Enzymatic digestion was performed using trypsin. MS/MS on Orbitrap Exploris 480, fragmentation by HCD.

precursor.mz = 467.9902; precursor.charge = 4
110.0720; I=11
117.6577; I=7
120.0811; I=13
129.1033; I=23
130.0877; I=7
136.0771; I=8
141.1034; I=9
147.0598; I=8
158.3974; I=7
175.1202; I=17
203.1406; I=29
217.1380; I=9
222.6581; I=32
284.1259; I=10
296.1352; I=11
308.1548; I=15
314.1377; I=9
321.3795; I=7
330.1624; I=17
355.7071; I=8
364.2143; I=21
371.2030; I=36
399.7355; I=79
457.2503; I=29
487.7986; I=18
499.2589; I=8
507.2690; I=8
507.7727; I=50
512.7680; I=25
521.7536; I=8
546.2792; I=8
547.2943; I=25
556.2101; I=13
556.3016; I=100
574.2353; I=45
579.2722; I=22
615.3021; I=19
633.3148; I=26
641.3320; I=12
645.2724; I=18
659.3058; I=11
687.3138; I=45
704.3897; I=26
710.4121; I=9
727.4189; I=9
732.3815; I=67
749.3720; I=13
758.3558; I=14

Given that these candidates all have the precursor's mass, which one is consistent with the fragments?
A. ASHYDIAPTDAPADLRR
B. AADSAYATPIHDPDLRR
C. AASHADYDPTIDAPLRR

Answer: A, ASHYDIAPTDAPADLRR.

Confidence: 0.99
Peak labels:
110.07: H immonium
136.08: Y immonium
175.12: y1
222.66: y3++
284.13: internal DAP
296.14: b3
314.14: internal PTD
355.71: y6-NH3++
364.21: y6++
371.20: y10+++
399.74: y7++
457.25: y8++
499.26: y9-NH3++
507.77: y9++
547.29: y10-H2O++
556.21: b5-H2O
556.30: y10++
574.24: b5
687.31: b6
727.42: y6
758.36: b7